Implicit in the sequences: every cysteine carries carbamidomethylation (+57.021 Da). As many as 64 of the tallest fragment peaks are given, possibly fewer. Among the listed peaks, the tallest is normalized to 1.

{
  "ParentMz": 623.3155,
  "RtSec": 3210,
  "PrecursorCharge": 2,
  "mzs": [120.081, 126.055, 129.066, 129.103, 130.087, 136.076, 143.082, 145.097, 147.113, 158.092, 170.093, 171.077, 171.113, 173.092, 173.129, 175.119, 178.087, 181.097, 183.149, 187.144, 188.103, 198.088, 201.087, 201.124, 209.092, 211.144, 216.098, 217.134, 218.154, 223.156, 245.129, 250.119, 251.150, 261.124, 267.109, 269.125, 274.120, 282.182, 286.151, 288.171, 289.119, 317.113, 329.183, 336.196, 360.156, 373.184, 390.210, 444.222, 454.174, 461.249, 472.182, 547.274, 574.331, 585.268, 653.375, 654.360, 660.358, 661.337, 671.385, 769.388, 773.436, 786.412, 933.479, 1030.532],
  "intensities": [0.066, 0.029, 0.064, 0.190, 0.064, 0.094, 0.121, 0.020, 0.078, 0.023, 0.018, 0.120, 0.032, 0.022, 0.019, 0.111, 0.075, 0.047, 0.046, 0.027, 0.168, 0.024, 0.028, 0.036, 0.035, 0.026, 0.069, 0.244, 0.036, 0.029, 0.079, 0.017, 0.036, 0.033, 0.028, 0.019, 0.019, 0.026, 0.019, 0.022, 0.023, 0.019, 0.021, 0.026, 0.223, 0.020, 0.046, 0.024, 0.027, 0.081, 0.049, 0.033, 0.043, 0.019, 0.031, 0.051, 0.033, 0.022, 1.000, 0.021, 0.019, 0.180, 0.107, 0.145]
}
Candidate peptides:
- NTPFDPIASQR (high, 99%)
Calculated mass: 1244.6149 Da
Mass error: +1.2 ppm
Share of listed intensity explained: 64%
Cleavages seen: 8 of 10
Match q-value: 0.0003
Taxon: Treponema denticola
Order taken from the database: N1-T2, S9-Q10
Peak assignments:
- F immonium, 120.081
- y1-NH3, 158.092
- y1, 175.119
- PI-CO internal, 183.149
- a2, 188.103
- b2-H2O, 198.088
- PI internal, 211.144
- b2, 216.098
- PF-CO internal, 217.134
- PF internal, 245.129
- PIA internal, 282.182
- y2-NH3, 286.151
- y6++, 336.196
- PFD internal, 360.156
- y3-NH3, 373.184
- y3, 390.210
- y4-NH3, 444.222
- y4, 461.249
- y5, 574.331
- y6-H2O, 653.375
- y6-NH3, 654.360
- y6, 671.385
- y7-NH3, 769.388
- y7, 786.412
- y8, 933.479
- y9, 1030.532

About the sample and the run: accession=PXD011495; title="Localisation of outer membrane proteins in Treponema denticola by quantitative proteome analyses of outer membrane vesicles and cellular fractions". Sample species: Treponema denticola ATCC 35405. The sample: strain: ATCC 35405. The protein sample was treated with trypsin for digestion. Setup: Q Exactive, HCD.